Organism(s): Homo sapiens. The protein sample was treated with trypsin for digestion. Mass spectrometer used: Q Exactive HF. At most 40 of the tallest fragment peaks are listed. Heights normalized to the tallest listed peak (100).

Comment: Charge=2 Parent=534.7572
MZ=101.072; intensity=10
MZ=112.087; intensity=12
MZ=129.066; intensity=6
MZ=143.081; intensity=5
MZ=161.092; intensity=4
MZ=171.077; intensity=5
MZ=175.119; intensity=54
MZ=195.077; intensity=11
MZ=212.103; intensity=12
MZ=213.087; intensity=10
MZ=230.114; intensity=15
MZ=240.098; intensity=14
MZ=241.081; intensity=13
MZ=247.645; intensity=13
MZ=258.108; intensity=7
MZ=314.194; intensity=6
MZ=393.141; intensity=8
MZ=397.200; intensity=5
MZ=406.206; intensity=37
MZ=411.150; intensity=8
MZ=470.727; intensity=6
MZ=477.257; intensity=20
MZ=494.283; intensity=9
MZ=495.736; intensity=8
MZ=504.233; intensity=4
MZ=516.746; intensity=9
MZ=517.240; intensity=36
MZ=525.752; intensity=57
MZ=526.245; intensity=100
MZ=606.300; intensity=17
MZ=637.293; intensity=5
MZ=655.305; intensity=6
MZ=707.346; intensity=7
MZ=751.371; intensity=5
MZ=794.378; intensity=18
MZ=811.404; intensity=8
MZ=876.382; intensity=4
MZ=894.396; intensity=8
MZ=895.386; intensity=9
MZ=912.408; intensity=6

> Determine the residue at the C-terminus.
R, arginine.

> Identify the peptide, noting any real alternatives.
QESTEYRR
Match probability: 0.99

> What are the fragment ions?
  101.072 a1
  112.087 R-NH3 immonium
  175.119 y1
  230.114 a2
  240.098 b2-H2O
  241.081 b2-NH3
  258.108 b2
  314.194 y2-NH3
  397.200 y6-H2O++
  406.206 y6++
  470.727 y7++
  477.257 y3-NH3
  494.283 y3
  525.752 precursor-H2O++
  526.245 precursor-NH3++
  606.300 y4-NH3
  707.346 y5-NH3
  794.378 y6-NH3
  811.404 y6
  876.382 b7-H2O
  894.396 b7